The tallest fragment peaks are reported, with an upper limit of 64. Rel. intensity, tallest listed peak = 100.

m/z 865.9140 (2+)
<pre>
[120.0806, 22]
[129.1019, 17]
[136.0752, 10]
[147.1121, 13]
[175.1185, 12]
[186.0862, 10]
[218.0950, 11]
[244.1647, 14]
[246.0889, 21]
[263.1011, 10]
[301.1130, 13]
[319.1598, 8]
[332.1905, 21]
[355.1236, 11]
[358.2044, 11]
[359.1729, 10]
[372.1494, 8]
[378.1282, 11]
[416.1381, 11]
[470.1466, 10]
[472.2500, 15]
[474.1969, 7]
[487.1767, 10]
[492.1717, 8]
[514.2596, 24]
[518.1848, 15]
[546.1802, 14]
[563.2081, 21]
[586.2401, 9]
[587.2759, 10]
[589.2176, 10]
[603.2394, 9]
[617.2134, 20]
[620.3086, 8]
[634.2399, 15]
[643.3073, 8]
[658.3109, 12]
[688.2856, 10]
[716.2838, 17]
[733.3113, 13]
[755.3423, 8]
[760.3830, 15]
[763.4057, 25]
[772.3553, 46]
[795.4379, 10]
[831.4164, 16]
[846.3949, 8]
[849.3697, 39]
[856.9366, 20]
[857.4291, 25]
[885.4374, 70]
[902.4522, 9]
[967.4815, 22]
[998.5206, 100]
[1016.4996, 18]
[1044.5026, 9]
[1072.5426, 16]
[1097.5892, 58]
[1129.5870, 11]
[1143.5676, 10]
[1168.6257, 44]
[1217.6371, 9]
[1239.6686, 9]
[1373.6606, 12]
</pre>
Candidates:
1) FDDNAAVIINADNNPK - probable
Modified residues: none
Calculated mass: 1729.8271 Da
Share of listed intensity explained: 56%
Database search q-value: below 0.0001
Observed mass: 1729.813 Da
Stretches of unproven order: F1-D2
Assigned peaks: 147.1121: y1, 244.1647: y2, 358.2044: y3, 472.2500: y4, 587.2759: y5, 658.3109: y6, 772.3553: y7, 885.4374: y8, 998.5206: y9, 1097.5892: y10, 1168.6257: y11, 1239.6686: y12, 263.1011: b2, 378.1282: b3, 492.1717: b4, 563.2081: b5, 634.2399: b6, 733.3113: b7, 846.3949: b8, 129.1019: y1-H2O, 546.1802: b5-NH3, 617.2134: b6-NH3, 716.2838: b7-NH3, 186.0862: NA internal, 301.1130: DNA internal, 372.1494: DNAA internal, 416.1381: DDNA internal, 120.0806: imm(F)

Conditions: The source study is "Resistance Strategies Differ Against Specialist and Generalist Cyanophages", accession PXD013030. Sample conditions: organism: Synechococcus; treatment: cyanophage infection. Proteins were proteolysed with trypsin. Tandem mass spectra were obtained on Q Exactive by means of HCD fragmentation.